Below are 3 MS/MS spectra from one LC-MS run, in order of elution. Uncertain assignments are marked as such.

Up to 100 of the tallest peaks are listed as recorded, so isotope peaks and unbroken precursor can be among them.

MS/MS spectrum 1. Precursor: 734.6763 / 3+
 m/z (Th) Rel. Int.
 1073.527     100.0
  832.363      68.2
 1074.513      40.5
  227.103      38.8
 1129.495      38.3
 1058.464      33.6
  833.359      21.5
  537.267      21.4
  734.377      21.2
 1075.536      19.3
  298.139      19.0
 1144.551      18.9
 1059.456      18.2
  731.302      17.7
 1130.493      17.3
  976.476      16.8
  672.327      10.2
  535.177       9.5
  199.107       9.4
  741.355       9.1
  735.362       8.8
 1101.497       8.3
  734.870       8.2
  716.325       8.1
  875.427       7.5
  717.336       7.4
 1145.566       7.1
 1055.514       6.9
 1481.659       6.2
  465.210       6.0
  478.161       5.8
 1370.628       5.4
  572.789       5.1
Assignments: 1073.53 (y9) | 832.36 (b7) | 227.10 (PE internal) | 1129.50 (b10) | 1058.46 (b9) | 833.36 (b7 13C) | 537.27 (y9 2+) | 298.14 (PEA internal) | 1144.55 (y10) | 731.30 (PTDEC[Carbamidomethyl]K internal) | 1130.49 (b10 13C) | 976.48 (y8) | 672.33 (b6) | 199.11 (PT internal) | 1101.50 (a10) | 875.43 (y7) | 1055.51 (y9-H2O) | 465.21 (b8 2+) | 572.79 (y10 2+)
Rank 1: N[Deamidated]LREGTC[Carbamidomethyl]PEAPTDEC[Carbamidomethyl]KPVK
Confidence in the match: 0.85
Chemical formula: C90H148N26O34S2 | Mass error: -1.0 ppm | Measured neutral mass: 2201.007 Da

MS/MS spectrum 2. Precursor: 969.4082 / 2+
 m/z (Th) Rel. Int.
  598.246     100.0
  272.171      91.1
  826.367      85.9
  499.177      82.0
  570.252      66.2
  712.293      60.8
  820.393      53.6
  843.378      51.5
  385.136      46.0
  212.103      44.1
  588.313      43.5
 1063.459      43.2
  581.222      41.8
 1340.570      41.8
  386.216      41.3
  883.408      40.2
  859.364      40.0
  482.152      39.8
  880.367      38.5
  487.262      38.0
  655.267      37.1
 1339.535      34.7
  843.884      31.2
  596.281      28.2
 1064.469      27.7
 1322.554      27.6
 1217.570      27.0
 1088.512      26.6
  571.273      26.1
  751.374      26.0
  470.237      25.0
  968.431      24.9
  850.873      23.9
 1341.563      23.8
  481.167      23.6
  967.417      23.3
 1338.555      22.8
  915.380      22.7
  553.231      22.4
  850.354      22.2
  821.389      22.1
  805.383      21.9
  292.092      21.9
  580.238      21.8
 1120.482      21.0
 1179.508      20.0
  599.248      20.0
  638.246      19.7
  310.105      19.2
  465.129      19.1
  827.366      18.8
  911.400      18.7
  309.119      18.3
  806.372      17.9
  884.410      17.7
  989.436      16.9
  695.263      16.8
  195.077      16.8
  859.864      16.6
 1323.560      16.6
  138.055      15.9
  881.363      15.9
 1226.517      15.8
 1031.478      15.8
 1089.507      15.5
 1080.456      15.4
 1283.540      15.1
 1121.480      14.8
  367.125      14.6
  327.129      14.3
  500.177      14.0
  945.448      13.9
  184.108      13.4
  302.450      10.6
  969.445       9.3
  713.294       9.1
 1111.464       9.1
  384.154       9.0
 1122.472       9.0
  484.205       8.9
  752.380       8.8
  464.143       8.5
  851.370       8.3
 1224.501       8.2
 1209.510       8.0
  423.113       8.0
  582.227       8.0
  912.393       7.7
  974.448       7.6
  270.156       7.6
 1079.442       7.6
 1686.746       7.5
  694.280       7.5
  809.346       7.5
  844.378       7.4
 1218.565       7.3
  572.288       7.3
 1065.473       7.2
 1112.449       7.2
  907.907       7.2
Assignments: 598.25 (b6) | 272.17 (y2) | 499.18 (b5) | 570.25 (a6) | 712.29 (b8) | 385.14 (PDGD internal) | 212.10 (b2) | 588.31 (y5) | 581.22 (b6-NH3) | 1340.57 (y11) | 386.22 (y3) | 482.15 (b5-NH3) | 487.26 (y4) | 655.27 (b7) | 1322.55 (y11-H2O) | 751.37 (y6) | 470.24 (y4-NH3) | 1341.56 (y11 13C) | 481.17 (b5-H2O) | 580.24 (b6-H2O) | 599.25 (b6 13C) | 638.25 (b7-NH3) | 310.11 (b3-NH3) | 911.40 (y7) | 309.12 (b3-H2O) | 695.26 (b8-NH3) | 195.08 (b2-NH3) | 1323.56 (y11-H2O 13C) | 1226.52 (y9) | 1283.54 (y10) | 367.13 (b4-NH3) | 327.13 (b3) | 500.18 (b5 13C) | 184.11 (a2) | 713.29 (b8 13C) | 1111.46 (y8-H2O) | 384.15 (b4) | 484.21 (PDGDV internal) | 752.38 (y6 13C) | 1209.51 (y9-NH3) | 582.23 (b6-NH3 13C) | 694.28 (b8-H2O) | 809.35 (b9) | 1112.45 (y8-NH3)
Rank 1: NPDGDVGGPW[Dioxidation]C[Carbamidomethyl]YTTNPR
Confidence in the match: 0.90
Chemical formula: C81H116N24O30S | Mass error: +0.4 ppm | Measured neutral mass: 1936.802 Da

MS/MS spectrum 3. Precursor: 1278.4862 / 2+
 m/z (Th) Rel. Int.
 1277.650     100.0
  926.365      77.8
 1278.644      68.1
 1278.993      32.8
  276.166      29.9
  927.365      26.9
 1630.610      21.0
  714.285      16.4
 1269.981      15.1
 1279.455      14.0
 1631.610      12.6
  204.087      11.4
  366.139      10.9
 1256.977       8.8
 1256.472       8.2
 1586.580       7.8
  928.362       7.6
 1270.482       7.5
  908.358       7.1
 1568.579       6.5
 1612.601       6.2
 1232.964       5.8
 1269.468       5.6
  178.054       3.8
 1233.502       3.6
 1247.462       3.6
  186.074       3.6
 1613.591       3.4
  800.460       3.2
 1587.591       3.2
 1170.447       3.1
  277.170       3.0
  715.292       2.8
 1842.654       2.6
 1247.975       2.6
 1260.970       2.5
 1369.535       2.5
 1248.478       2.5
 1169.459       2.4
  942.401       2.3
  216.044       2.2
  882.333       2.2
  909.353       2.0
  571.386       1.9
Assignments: 926.37 (y7) | 276.17 (y2) | 927.37 (y7 13C) | 1630.61 (b15) | 714.29 (y5) | 1269.98 (prec-NH3 2+) | 1631.61 (b15 13C) | 366.14 (b3) | 928.36 (y7 13C2) | 1270.48 (prec-NH3 2+ 13C) | 908.36 (y7-H2O) | 1612.60 (b15-H2O) | 1269.47 (prec-H2O 2+) | 277.17 (y2 13C) | 715.29 (y5 13C) | 1842.65 (b17) | 1369.54 (y12) | 1169.46 (y10)
Rank 1: EVVSLTEAC[Carbamidomethyl]C[Carbamidomethyl]AEGADPDC[Carbamidomethyl]YDTR plus a calcium ion in place of two protons (+37.947 Da), site not determined
Confidence in the match: 0.40
Measured neutral mass: 2554.958 Da

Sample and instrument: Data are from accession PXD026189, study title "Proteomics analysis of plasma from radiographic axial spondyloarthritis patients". Sample origin: Homo sapiens. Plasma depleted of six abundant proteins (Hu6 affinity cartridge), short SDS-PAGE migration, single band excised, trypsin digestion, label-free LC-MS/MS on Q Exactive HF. Conditions of this sample: material: depleted plasma; treatment: adalimumab; clinical group: axial spondyloarthritis, responder. Enzymatic digestion was performed using trypsin. The spectra were recorded on Q Exactive HF.